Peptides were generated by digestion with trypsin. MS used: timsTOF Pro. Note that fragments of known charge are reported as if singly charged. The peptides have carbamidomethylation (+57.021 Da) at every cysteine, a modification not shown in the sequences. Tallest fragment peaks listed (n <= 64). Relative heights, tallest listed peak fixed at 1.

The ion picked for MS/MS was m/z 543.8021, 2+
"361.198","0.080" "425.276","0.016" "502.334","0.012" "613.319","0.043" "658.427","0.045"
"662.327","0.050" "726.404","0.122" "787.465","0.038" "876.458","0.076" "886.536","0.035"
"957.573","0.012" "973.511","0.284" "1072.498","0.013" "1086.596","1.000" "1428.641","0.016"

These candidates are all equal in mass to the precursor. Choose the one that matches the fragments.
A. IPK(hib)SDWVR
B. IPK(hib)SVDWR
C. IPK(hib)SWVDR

B - IPK(hib)SVDWR. For the b and y ions, the match counts are 4 for A, 6 for B and 4 for C.

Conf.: 90%
Ions assigned: 1086.596 parent | 973.511 y7 | 726.404 b6 | 361.198 y2 | 876.458 y6 | 662.327 y5 | 613.319 int(PK(hib)SVD) | 425.276 b3